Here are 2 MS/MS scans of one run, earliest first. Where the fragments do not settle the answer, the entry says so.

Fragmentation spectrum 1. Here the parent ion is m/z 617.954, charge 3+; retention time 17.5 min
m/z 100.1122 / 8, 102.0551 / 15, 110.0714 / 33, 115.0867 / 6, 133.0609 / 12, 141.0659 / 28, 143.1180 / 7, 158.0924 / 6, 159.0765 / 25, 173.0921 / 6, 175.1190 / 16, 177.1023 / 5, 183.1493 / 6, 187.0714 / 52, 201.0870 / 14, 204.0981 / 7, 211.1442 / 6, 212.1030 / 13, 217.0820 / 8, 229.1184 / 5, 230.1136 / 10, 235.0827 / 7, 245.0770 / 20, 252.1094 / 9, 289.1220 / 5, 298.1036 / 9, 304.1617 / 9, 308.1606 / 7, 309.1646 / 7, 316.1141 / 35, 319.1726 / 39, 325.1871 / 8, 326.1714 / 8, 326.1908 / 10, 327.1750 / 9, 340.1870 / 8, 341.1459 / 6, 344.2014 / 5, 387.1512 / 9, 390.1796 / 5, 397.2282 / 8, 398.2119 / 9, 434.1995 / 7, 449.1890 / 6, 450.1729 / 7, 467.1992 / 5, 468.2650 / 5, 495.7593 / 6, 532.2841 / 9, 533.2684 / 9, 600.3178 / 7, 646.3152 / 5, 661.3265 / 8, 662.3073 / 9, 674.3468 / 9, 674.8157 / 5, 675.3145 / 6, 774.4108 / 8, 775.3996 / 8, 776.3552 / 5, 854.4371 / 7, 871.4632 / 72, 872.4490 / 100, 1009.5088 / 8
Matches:
- ADEAVENNHPLEVN[+0.9840]SGR | firm
Modified residues: deamidation on N14
Observed mass: 1850.840 Da
Peaks accounted for: 175.1190 is y1, 319.1726 is y3, 434.1995 is y4, 533.2684 is y5, 662.3073 is y6, 775.3996 is y7, 872.4490 is y8, 1009.5088 is y9, 187.0714 is b2, 316.1141 is b3, 387.1512 is b4, 158.0924 is y1-NH3, 854.4371 is y8-H2O, 674.8157 is y12-H2O(2+), 675.3145 is y12-NH3(2+), 298.1036 is b3-H2O, 159.0765 is a2, 173.0921 is int. EA-CO, 183.1493 is int. PL-CO, 201.0870 is int. EA, 211.1442 is int. PL, 217.0820 is int. DE-CO, 229.1184 is int. VE, 245.0770 is int. DE, 252.1094 is int. NH, 340.1870 is int. PLE, 102.0551 is imm. E, 110.0714 is imm. H

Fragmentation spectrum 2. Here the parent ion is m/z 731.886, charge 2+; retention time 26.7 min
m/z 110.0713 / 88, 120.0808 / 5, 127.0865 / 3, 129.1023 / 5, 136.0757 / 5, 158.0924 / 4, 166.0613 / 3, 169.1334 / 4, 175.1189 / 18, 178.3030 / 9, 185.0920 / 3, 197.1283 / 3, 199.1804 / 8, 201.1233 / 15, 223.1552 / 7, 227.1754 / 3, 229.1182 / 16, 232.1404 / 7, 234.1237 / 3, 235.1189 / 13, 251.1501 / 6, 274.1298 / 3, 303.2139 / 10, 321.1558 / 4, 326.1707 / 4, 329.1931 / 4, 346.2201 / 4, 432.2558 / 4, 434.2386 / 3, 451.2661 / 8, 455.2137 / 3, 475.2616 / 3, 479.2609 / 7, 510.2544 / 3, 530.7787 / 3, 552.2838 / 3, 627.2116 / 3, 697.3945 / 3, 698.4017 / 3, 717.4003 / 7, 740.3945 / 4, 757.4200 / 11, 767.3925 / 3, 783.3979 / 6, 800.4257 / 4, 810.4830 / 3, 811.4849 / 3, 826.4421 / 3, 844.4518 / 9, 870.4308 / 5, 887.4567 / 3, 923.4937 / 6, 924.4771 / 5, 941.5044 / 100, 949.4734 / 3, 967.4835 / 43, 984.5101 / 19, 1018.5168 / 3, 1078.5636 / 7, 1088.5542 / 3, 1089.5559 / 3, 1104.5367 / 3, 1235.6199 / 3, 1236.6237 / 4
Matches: unknown
Observed mass: 1461.757 Da

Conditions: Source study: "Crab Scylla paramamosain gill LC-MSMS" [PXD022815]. Material from Scylla paramamosain was analysed. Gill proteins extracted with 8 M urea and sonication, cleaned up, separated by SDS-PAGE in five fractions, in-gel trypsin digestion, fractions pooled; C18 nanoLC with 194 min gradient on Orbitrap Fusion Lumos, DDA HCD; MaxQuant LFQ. Digest: trypsin. Recorded with HCD fragmentation (instrument: Orbitrap Fusion Lumos).